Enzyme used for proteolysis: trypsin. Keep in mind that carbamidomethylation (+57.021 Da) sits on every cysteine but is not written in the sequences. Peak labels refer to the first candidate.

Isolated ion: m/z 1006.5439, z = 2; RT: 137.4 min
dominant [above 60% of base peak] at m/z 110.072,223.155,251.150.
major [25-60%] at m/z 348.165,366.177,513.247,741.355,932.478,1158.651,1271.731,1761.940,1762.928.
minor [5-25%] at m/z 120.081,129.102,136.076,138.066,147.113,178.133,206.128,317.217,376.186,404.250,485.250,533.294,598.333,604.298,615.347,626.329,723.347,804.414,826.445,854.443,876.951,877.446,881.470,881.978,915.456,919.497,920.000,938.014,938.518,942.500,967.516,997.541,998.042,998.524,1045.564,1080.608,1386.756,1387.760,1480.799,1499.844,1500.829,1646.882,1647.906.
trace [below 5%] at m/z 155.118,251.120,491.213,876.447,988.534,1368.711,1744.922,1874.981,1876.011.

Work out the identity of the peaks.
147.113 (y1); 317.217 (y3); 404.250 (y4); 533.294 (y5); 804.414 (y7); 932.478 (y9); 1045.564 (y10); 1158.651 (y11); 1271.731 (y12); 1386.756 (y13); 1499.844 (y14); 1761.940 (y16); 881.470 (y16(2+)); 938.014 (y17(2+)); 251.150 (b2); 366.177 (b3); 513.247 (b4); 626.329 (b5); 741.355 (b6); 854.443 (b7); 967.516 (b8); 1080.608 (b9); 876.951 (b16(2+)); 129.102 (y1-H2O); 915.456 (y9-NH3); 1744.922 (y16-NH3); 348.165 (b3-H2O); 723.347 (b6-H2O); 223.155 (a2); 485.250 (a4); 598.333 (a5); 826.445 (a7); 997.541 (parent-H2O(2+)); 376.186 (int LDF); 491.213 (int DFLD); 110.072 (imm(H)); 120.081 (imm(F)); 877.446 (b16(2+) isotope); 881.978 (y16(2+) isotope); 938.518 (y17(2+) isotope); 1387.760 (y13 isotope); 1762.928 (y16 isotope)

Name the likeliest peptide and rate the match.
HLDFLDILLGARDESGIK (prob. 0.99)

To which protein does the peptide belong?
Cytochrome P450 4B1 (Cyp4b1, Q64462), residues 282 to 299.

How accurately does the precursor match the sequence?
The calculated m/z is 1006.5442, so the error is -0.3 ppm.

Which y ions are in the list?
y1, y3, y4, y5, y7, y9, y10, y11, y12, y13, y14, y16 and y17.

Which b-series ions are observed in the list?
b2, b3, b4, b5, b6, b7, b8, b9 and b16.